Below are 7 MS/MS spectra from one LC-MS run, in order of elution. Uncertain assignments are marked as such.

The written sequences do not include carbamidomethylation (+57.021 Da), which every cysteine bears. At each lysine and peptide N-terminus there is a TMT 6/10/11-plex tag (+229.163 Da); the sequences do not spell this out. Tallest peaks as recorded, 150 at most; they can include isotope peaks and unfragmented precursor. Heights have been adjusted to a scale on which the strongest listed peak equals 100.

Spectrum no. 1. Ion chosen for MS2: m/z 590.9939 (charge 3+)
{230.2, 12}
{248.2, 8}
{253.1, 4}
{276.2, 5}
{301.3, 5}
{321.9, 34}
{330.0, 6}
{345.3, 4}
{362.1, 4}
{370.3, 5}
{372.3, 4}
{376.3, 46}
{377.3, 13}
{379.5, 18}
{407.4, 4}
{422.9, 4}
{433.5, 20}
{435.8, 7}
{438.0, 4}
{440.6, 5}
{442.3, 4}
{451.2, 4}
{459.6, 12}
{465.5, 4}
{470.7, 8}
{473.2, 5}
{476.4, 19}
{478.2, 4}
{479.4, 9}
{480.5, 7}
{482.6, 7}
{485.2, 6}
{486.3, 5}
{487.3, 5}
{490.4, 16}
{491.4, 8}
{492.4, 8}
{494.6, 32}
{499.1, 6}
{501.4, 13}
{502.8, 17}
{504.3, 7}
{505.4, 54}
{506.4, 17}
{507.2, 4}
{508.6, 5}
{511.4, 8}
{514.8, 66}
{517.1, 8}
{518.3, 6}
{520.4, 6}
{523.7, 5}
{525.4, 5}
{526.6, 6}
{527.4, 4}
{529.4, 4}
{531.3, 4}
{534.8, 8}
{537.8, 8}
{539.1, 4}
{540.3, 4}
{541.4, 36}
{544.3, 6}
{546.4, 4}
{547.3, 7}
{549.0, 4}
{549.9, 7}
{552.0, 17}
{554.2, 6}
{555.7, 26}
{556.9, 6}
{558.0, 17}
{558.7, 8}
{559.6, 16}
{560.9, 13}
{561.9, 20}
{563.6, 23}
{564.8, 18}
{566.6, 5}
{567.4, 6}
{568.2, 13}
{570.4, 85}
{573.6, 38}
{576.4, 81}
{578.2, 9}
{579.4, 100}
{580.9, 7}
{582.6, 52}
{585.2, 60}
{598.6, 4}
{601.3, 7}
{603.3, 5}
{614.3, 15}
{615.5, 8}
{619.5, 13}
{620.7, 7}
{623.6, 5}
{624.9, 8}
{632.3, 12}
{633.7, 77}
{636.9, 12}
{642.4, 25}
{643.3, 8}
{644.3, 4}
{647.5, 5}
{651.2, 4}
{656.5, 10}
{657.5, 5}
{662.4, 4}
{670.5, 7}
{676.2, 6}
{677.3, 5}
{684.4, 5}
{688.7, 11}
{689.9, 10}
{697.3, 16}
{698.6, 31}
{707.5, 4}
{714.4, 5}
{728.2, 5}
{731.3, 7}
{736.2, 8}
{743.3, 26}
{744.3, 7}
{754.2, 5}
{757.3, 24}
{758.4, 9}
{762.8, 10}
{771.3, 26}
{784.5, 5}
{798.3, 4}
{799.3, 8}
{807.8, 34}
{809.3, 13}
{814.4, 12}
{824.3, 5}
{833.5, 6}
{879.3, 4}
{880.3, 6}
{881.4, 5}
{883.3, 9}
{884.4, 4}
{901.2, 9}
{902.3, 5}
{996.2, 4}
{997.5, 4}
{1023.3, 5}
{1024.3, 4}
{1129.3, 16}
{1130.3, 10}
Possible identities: {"DGVIEASIN(deam)HEK": 0.98}
Error: +1.9 ppm
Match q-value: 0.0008
Order taken from the database: G2-V3, S7-I8
What each peak is: y3²⁺ 321.9, b1 345.3, y1 376.3, y1 M+1 377.3, y6²⁺ 479.4, b3 501.4, y2 505.4, y2 M+1 506.4, y7²⁺ 514.8, y8²⁺ 579.4, p-H2O³⁺ 585.2, b4 614.3, b10²⁺ 633.7, y3 642.4, y3 M+1 643.3, b11²⁺ 698.6, b5 743.3, b5 M+1 744.3, y4 757.3, y4 M+1 758.4, b6 814.4

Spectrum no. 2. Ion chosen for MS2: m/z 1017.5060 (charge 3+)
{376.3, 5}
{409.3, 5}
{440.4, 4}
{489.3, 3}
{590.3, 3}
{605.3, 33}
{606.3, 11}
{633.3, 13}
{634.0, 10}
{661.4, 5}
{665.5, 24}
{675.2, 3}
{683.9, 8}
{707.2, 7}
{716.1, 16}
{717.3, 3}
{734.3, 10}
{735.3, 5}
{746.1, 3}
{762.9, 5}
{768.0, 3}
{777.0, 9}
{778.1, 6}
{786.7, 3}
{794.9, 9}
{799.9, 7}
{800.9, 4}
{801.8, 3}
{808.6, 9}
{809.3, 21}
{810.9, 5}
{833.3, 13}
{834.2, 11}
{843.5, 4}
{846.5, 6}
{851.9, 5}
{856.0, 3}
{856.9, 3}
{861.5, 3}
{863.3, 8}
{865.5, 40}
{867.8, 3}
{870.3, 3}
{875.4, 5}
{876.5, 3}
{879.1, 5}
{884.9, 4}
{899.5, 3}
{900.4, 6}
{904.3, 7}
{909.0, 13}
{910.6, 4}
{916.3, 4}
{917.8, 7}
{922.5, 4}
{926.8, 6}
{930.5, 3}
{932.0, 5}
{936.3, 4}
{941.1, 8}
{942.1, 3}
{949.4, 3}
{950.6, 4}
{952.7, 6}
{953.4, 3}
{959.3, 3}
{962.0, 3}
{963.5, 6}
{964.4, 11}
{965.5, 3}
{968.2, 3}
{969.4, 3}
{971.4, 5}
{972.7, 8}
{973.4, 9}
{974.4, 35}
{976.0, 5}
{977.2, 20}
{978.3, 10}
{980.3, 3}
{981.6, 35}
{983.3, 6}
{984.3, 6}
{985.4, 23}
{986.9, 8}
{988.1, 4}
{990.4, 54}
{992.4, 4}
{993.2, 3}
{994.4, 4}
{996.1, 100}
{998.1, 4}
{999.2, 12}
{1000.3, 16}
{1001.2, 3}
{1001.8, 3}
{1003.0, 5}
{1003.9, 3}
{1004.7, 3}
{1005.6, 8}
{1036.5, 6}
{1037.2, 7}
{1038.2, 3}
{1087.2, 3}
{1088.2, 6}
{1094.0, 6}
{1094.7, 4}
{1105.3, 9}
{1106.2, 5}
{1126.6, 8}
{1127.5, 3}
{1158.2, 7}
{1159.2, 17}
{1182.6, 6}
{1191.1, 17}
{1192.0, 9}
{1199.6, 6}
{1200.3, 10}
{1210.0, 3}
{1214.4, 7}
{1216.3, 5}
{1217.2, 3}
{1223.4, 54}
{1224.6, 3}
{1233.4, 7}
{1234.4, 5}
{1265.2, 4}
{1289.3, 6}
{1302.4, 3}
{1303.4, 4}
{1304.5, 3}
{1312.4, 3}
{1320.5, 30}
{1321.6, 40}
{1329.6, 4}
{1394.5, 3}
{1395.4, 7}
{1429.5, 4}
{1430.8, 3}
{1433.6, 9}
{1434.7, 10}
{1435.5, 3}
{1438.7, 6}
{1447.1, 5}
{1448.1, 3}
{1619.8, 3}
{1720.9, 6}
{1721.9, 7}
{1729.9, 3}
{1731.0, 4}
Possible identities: {"KYEM(ox)TSDTWLSQQNEEPVFSR with an M+1 precursor": 0.75, "KYEM(ox)TSDTWLSQQN(deam)EEPVFSR": 0.15, "KYEM(ox)TSDTWLSQ(deam)QNEEPVFSR": 0.05}
Deamidation and a 13C precursor both add about 1 Da.
What each peak is (top candidate): y5 605.3, y5 M+1 606.3, b7²⁺ 665.5, b8²⁺ 716.1, y6 734.3, y6 M+1 735.3, b9²⁺ 809.3, y7 863.3, b10²⁺ 865.5, b11²⁺ 909.0, b12-NH3²⁺ or b12-H2O²⁺ 964.4, b12²⁺ 973.4, y8 977.2, y8 M+1 978.3, y9 1105.3, y9 M+1 1106.2, b16²⁺ 1223.4, y11 1320.5, b18²⁺ 1321.6, b7 1329.6, b8 1430.8, y12 1433.6, y12 M+1 1434.7, y13 1619.8, b10 1729.9, b10 M+1 1731.0

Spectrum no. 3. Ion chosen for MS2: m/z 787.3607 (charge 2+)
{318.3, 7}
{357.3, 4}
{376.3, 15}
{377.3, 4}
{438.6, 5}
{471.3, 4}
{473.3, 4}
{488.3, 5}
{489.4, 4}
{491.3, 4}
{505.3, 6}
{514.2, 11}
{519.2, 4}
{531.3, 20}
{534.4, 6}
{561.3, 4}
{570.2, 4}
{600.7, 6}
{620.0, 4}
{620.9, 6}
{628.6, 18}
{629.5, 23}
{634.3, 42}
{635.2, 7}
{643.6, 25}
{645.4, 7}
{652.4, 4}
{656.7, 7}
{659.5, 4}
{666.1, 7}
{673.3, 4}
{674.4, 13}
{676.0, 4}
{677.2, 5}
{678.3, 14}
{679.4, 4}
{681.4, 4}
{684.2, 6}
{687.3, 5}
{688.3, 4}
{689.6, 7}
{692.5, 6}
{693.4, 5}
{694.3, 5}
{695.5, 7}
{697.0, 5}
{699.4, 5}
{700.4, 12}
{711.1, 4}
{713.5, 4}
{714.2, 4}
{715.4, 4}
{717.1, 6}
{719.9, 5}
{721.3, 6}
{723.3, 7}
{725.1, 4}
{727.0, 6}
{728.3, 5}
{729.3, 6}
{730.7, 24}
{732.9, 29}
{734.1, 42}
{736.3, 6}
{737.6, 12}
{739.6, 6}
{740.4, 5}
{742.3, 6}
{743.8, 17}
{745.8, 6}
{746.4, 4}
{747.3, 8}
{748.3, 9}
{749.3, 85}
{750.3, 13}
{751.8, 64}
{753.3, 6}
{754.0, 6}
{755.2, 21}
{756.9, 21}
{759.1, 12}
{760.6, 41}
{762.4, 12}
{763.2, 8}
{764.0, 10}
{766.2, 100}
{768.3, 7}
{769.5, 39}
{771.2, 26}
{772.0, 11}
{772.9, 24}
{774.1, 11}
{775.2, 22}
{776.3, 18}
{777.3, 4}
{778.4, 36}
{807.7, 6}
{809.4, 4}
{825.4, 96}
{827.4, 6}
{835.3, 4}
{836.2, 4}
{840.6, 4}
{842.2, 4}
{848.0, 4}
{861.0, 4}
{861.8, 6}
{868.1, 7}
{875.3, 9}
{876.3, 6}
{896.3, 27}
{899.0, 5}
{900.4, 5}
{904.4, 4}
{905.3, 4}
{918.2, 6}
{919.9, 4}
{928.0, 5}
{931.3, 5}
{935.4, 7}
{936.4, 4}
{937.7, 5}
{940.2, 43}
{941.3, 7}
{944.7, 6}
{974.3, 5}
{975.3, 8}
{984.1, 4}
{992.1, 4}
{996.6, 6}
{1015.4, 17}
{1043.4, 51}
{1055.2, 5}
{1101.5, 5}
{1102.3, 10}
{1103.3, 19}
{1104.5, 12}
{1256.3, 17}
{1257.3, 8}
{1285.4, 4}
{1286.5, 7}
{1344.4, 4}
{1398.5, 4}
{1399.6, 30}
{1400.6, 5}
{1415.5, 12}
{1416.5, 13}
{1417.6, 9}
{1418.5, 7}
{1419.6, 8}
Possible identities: {"AW(diox)DDFFPGSDR": 0.85}
Error: +1.3 ppm
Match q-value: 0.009
Order taken from the database: A1-W2, P7-D10
What each peak is: a2 491.3, y5-NH3 514.2, b2 519.2, y5 531.3, b3 634.3, b3 M+1 635.2, y6 678.3, y6 M+1 679.4, a4 721.3, b4 749.3, b4 M+1 750.3, p-H2O²⁺ 778.4, y7 825.4, b5 896.3, y8 940.2, y8 M+1 941.3, a6 1015.4, b6 1043.4, b10 1399.6, b10 M+1 1400.6

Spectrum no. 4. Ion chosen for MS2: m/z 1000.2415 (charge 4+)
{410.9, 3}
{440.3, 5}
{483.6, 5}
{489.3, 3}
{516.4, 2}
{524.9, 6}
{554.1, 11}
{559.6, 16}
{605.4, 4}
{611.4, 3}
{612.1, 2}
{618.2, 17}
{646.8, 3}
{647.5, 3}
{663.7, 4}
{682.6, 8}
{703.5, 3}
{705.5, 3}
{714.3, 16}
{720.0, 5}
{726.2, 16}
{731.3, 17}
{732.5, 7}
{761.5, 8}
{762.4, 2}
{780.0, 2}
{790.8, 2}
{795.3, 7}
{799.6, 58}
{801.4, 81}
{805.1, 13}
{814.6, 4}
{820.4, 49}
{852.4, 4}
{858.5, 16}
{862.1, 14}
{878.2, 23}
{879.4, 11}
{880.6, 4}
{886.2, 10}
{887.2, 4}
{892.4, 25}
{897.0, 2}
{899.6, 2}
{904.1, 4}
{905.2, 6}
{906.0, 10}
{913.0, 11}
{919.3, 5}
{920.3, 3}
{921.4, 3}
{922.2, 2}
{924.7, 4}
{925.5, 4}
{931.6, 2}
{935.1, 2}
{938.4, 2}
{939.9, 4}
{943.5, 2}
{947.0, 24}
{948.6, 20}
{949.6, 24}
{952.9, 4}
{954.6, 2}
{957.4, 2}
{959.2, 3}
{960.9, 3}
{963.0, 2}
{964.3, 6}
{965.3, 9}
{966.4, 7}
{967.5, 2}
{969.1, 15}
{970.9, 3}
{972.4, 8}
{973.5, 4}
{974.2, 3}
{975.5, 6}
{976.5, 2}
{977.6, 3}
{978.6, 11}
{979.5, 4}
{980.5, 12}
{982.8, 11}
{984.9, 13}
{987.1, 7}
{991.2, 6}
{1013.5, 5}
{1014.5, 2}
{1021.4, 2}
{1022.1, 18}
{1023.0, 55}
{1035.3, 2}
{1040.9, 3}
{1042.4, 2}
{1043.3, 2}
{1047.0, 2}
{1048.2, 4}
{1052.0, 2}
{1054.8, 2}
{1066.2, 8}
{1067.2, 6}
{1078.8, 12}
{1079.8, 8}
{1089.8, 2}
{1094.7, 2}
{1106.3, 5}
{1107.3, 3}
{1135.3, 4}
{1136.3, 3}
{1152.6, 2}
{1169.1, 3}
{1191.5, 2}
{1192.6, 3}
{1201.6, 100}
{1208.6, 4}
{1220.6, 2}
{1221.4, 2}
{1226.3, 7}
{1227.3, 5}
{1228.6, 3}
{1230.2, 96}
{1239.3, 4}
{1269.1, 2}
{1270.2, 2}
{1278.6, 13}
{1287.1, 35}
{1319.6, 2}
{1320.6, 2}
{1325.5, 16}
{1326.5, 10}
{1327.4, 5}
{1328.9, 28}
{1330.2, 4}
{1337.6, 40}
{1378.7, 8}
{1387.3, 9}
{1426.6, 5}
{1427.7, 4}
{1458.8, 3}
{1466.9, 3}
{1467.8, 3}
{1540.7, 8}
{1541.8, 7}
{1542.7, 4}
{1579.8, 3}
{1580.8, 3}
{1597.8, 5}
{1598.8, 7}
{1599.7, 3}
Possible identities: {"GSDELFSTCVTNGPFIM(ox)SSNSASAAN(deam)GNDSKK": 0.85}
Error: +2.0 ppm
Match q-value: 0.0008
Order taken from the database: G1-E4, C9-V10, N12-G13, P14-F15, I16-N20, A22-D29, S30-K32
What each peak is: b4 618.2, b5 731.3, y11²⁺ 761.5, y19³⁺ 801.4, y12²⁺ 805.1, y3 820.4, b6 878.2, b6 M+1 879.4, b7 965.3, b8 1066.2, b8 M+1 1067.2, y17²⁺ 1078.8, y21²⁺ 1287.1, b10 1325.5, b10 M+1 1326.5, y22²⁺ 1337.6, b11 1426.6, b11 M+1 1427.7

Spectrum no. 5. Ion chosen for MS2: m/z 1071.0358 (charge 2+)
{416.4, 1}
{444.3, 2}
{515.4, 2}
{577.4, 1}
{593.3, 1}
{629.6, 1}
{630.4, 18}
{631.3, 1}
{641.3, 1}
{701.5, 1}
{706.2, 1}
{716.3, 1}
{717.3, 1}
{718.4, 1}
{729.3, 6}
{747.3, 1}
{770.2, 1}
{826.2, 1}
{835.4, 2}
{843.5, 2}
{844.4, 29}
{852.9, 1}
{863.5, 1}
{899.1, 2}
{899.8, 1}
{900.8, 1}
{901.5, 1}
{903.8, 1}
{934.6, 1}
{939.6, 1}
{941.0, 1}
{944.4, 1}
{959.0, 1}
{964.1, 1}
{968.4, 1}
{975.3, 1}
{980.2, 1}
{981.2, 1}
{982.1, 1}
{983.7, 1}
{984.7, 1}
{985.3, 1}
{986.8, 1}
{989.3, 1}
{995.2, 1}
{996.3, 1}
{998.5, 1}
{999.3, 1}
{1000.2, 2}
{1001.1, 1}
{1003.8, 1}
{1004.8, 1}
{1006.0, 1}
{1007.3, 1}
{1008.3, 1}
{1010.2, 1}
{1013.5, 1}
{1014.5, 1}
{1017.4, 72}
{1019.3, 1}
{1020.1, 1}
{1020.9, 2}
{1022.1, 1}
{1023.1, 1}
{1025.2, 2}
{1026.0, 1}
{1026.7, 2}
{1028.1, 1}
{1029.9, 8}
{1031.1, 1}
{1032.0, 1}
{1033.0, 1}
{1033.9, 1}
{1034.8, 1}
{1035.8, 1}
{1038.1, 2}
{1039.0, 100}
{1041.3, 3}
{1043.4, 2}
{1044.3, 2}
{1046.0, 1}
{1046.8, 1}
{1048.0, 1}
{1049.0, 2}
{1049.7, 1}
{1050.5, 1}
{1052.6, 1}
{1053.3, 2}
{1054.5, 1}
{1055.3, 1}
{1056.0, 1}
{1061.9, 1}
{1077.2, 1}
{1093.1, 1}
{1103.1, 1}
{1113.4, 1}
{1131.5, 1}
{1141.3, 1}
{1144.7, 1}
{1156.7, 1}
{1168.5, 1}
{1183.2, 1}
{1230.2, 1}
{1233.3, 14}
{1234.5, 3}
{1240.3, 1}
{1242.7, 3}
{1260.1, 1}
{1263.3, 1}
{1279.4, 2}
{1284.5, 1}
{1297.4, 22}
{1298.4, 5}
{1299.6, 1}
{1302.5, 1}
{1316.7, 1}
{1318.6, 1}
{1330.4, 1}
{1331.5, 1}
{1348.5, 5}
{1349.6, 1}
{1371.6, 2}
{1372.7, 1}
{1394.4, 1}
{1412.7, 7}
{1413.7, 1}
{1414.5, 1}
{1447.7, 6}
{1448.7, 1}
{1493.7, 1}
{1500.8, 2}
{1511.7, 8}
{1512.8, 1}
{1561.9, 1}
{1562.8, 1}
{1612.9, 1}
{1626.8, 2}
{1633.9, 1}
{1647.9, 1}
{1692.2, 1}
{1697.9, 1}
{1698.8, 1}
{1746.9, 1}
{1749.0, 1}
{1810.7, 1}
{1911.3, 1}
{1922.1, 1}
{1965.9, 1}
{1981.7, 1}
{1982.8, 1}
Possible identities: {"TLADVN(deam)GVIEEEFTM(ox)AR": 0.98}
Error: +0.4 ppm
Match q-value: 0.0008
Order taken from the database: T1-L2, G7-E10, F13-R17
What each peak is: b2 444.3, b3 515.4, b4 630.4, b4 M+1 631.3, b5 729.3, b6 844.4, b10 1242.7, b11 1371.6, b11 M+1 1372.7, y12 1412.7, y12 M+1 1413.7, b12 1500.8, y13 1511.7, y13 M+1 1512.8

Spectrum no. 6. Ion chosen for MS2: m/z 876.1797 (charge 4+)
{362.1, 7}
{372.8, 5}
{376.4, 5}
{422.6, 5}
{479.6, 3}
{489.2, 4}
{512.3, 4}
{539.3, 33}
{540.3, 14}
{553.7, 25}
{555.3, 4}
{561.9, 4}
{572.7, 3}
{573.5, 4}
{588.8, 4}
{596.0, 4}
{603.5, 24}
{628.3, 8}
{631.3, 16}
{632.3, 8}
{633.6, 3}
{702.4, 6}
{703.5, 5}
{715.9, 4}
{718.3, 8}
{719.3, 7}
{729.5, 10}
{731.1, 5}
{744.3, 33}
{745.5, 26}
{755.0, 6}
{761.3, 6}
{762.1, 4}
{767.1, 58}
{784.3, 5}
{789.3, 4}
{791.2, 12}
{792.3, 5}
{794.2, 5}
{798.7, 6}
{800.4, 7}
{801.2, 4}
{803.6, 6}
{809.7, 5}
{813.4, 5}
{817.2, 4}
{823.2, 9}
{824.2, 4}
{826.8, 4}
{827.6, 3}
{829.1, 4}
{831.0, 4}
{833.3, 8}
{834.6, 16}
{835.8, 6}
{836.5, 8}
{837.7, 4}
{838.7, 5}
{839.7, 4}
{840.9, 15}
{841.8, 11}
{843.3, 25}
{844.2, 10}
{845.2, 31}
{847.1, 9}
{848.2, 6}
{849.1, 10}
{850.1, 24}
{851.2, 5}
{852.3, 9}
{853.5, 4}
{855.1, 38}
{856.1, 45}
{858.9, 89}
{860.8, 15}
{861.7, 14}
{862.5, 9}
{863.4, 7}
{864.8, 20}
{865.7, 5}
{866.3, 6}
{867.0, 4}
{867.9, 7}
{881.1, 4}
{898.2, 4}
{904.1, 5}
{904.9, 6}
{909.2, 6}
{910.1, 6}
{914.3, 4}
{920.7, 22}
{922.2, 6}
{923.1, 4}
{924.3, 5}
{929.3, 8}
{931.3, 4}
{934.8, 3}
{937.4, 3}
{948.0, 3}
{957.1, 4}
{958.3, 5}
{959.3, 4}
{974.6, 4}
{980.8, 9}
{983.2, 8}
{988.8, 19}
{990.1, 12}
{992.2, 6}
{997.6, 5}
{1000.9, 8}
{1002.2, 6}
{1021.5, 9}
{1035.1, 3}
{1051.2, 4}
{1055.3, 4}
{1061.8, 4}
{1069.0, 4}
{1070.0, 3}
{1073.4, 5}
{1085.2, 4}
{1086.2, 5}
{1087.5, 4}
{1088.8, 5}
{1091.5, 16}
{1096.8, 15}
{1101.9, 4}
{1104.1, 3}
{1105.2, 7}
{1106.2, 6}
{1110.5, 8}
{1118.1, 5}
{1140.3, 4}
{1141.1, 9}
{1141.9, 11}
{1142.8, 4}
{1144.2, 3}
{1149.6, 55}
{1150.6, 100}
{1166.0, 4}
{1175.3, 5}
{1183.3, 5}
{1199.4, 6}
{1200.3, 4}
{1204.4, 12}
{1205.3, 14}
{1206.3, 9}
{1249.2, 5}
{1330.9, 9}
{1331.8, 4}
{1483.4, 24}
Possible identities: {"SGDAAIVDM(ox)VPGKPM(diox)CVESFSDYPPLGR": 0.40}
What each peak is: b3 489.2, y5 539.3, y5 M+1 540.3, b5 631.3, b5 M+1 632.3, y6 702.4, b6 744.3, y18³⁺ 767.1, b7 843.3, b7 M+1 844.2, y14²⁺ 845.2, b13²⁺ 858.9, b15²⁺ 988.8, y18²⁺ 1149.6, b10 1204.4

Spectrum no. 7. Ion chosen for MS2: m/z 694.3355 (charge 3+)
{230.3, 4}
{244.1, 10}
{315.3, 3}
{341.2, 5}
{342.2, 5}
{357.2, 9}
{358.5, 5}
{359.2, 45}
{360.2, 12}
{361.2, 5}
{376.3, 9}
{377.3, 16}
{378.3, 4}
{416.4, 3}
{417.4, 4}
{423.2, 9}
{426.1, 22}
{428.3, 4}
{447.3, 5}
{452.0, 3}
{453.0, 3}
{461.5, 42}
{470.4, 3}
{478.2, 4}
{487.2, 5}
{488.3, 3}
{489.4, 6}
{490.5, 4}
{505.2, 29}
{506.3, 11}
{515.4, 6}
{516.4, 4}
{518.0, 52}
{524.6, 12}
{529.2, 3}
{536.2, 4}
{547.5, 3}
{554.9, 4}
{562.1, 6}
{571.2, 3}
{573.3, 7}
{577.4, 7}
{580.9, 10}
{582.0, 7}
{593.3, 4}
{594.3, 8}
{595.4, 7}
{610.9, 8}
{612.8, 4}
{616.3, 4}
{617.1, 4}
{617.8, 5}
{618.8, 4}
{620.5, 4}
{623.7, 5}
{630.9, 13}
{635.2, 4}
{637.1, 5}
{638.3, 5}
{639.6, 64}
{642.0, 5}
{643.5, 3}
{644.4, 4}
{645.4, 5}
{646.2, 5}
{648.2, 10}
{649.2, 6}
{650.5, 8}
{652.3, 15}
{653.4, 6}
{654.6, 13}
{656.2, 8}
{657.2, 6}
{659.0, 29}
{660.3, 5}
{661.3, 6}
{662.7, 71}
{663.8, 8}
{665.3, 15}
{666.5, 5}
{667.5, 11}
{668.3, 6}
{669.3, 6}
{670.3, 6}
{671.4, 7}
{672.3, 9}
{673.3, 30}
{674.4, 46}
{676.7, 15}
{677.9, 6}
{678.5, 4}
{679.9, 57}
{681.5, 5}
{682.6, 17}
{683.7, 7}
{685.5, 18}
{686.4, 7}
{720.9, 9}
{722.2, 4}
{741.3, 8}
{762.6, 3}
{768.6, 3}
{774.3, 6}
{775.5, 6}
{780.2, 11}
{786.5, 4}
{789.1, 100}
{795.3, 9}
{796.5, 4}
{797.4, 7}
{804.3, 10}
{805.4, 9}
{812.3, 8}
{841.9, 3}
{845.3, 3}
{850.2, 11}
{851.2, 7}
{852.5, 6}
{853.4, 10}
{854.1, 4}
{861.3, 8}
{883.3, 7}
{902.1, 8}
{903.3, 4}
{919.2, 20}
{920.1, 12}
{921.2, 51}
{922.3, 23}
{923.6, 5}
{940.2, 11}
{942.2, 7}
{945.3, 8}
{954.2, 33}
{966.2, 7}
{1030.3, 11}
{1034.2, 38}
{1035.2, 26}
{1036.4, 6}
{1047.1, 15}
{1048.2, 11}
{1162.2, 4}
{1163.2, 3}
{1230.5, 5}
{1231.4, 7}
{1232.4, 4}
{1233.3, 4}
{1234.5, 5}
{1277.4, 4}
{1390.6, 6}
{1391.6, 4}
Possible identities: {"M(ox)TDQEAIQDLWQW(ox)R": 0.75}
What each peak is: y3 505.2, y3 M+1 506.3, b7²⁺ 518.0, y7²⁺ 524.6, y8²⁺ 580.9, b9²⁺ 639.6, y4-H2O 673.3, b11²⁺ 789.1, y5 804.3, b5 850.2, b5 M+1 851.2, b12²⁺ or y13²⁺ 853.4, y6-NH3 902.1, y6 919.2, y6 M+1 920.1, b6 921.2, b6 M+1 922.3, b13²⁺ 954.2, y7-NH3 1030.3, b7 1034.2, b7 M+1 1035.2, y7 1047.1, y7 M+1 1048.2, y9 1231.4, y9 M+1 1232.4, b9 1277.4, b10 1390.6, b10 M+1 1391.6

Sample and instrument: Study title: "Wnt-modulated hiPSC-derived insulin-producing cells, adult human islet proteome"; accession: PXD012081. Sample from Homo sapiens. Conditions of this sample: run type: fraction series; material: hiPSC-derived pancreatic endocrine cells and adult pancreatic islets (mixed in TMT pool); extract: basic pH reversed-phase peptide fraction. Proteins were cut into peptides with trypsin. Fragmentation: CID; instrument: Orbitrap Fusion. MS2 resolution: low (0.5 m/z tolerance).